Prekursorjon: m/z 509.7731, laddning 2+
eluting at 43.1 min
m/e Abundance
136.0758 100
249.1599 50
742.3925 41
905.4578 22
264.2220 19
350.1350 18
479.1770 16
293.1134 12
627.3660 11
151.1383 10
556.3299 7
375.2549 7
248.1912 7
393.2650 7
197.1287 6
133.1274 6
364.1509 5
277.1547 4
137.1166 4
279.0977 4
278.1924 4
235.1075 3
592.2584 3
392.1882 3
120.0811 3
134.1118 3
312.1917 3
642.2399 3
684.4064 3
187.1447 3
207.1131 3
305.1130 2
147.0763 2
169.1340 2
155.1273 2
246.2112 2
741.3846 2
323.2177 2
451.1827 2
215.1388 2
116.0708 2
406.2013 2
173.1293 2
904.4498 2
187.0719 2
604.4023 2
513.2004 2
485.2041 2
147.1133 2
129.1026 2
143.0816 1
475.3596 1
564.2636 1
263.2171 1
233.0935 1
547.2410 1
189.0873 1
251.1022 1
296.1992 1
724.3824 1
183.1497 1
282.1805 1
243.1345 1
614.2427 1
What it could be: {"LYDAYELK[+4.0251]": 0.99}
Molecular formula: C48H67[2H]4N9O15 | Intensity explained: 81% | Bonds covered: 7 of 7 | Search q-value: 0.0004 | Species: Homo sapiens | Precursor neutral mass: 1017.532 Da | Residues whose order the peaks leave open: none
Annotated peaks: 151.1383 y1; 264.2220 y2; 393.2650 y3; 556.3299 y4; 627.3660 y5; 742.3925 y6; 905.4578 y7; 277.1547 b2; 133.1274 y1-H2O; 134.1118 y1-NH3; 246.2112 y2-H2O; 375.2549 y3-H2O; 724.3824 y6-H2O; 249.1599 a2; 187.0719 internal-DA; 207.1131 internal-AY-CO; 215.1388 internal-EL-CO; 235.1075 internal-AY; 243.1345 internal-EL; 251.1022 internal-YD-CO; 279.0977 internal-YD; 293.1134 internal-YE; 350.1350 internal-YDA; 364.1509 internal-AYE; 406.2013 internal-YEL; 479.1770 internal-DAYE; 513.2004 internal-YDAY; 136.0758 imm(Y)

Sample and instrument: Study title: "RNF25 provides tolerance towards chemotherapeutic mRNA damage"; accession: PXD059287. Sample from Homo sapiens. The proteins underwent trypsin digestion. Fragmentation was carried out by HCD, with Q Exactive Plus as the instrument.